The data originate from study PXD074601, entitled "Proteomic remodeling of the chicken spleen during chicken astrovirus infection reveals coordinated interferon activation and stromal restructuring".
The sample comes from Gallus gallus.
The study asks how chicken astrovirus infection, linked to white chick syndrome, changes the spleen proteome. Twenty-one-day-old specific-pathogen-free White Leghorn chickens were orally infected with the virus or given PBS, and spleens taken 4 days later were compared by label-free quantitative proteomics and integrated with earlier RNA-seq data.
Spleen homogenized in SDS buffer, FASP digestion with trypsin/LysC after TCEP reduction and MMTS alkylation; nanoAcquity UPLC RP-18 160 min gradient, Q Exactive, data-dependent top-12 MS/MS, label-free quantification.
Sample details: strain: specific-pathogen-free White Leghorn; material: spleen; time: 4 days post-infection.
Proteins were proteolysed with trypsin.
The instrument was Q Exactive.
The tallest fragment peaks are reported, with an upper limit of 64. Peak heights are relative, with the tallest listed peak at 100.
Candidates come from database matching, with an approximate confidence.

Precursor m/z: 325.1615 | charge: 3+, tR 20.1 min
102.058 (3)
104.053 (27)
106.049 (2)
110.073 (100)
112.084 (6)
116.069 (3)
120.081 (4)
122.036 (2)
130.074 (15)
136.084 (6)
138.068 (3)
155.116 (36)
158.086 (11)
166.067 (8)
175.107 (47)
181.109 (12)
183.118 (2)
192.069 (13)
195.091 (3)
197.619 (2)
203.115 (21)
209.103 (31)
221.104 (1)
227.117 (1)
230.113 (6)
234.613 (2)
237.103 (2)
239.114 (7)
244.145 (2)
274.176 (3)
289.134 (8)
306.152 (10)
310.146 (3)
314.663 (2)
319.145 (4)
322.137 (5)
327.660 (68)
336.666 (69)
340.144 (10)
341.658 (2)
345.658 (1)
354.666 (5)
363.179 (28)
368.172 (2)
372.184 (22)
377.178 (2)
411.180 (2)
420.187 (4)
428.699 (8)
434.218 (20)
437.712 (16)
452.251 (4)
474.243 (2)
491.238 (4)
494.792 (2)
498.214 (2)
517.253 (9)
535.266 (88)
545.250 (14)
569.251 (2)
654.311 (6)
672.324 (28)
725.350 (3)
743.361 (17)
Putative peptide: VMAHTQMR
Probability correct: 99%
Modifications: none; Bond coverage: 4 of 7; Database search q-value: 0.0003; Measured neutral mass: 972.463 Da; Residues the ladder does not order: V1-M2, Q6-R8
Peak annotations:
m/z 104.05: imm. M
m/z 110.07: imm. H
m/z 181.11: internal-AH-28
m/z 209.10: internal-AH
m/z 221.10: internal-HT-18
m/z 230.11: internal-TQ
m/z 239.11: internal-HT
m/z 289.13: y2-17
m/z 327.66: y5-18^2+
m/z 336.67: y5^2+
m/z 340.14: internal-MAH
m/z 363.18: y6-18^2+
m/z 372.18: y6^2+
m/z 428.70: y7-18^2+
m/z 434.22: y3
m/z 498.21: internal-HTQM
m/z 517.25: y4-18
m/z 535.27: y4
m/z 654.31: y5-18
m/z 672.32: y5
m/z 725.35: y6-18
m/z 743.36: y6